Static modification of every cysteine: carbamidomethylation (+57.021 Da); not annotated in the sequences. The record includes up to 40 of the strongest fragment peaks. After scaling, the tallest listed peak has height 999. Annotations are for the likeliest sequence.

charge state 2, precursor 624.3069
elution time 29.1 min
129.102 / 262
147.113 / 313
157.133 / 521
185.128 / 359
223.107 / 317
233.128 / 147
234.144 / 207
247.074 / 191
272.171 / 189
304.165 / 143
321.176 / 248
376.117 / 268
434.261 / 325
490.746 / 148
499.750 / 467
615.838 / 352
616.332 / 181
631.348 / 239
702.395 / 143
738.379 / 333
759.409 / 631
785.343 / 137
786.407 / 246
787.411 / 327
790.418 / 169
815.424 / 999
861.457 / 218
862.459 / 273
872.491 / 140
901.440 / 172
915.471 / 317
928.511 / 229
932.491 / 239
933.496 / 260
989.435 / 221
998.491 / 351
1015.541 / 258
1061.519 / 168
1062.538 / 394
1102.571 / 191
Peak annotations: {"631.348": "y6", "702.395": "y7 +A", "759.409": "y8 +G", "872.491": "y9 +L", "247.074": "b2 +MD", "376.117": "b3 +E"}
Candidates:
#1 MDELGAGIAQSR [probable, 90%]
Modified residues: none
Mass error: +1.3 ppm
Explained intensity: 14%
Cleavages seen: 5 of 11
Species: Homo sapiens
Neutral mass: 1246.599 Da
Order not fixed by the main ion series: M1-D2, G7-R12
Likely co-fragmented peptide: RTELSIDISSK [z=2] - y1 147.113, y2 234.144, y3 321.176, y4 434.261, b7 815.424, b8 928.511, b9 1015.541, b10 1102.571

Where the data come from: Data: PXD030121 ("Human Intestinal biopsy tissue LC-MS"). The sample comes from Homo sapiens. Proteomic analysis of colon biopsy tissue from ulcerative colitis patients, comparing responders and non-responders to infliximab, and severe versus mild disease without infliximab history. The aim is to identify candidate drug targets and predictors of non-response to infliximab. Sample conditions: material: colon biopsy tissue; clinical group: severe ulcerative colitis; treatment: none (no infliximab history). Proteins were proteolysed with trypsin. Spectra from Orbitrap Exploris 480, fragmentation method HCD.